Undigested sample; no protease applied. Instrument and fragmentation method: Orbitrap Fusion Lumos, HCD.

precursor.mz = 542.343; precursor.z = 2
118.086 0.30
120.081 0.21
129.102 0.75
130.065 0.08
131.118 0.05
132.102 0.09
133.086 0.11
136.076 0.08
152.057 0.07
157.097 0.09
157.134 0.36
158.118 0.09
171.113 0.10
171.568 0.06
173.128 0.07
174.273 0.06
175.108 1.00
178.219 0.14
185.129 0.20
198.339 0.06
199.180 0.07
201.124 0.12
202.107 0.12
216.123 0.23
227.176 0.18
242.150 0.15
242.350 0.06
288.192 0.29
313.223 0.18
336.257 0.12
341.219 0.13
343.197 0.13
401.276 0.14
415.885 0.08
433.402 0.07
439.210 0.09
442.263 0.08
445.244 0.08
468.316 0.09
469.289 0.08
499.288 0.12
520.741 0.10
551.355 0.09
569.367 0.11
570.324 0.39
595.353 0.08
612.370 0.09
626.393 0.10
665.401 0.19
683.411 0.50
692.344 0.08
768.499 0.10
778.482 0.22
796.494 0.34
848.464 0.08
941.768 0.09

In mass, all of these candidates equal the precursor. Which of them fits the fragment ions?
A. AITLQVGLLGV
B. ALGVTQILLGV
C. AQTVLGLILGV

It's B: ALGVTQILLGV. b and y ions that find a matching peak: 8 for A, 11 for B and 7 for C.

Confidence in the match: confident
Fragment assignments: y2 (175.108), b7 (683.411), b6 (570.324), a2 (157.134), b8 (796.494), y1 (118.086), y3 (288.192), b8-H2O (778.482), b2 (185.129), b7-H2O (665.401), internal-IL (227.176), a4 (313.223), b3 (242.150), y4 (401.276), b4 (341.219), internal-TQI (343.197), internal-VT (201.124), internal-LG (171.113), a8 (768.499), y2-H2O (157.097), internal-QILL (468.316), b5 (442.263), internal-IL-CO (199.180), internal-VT-CO (173.128)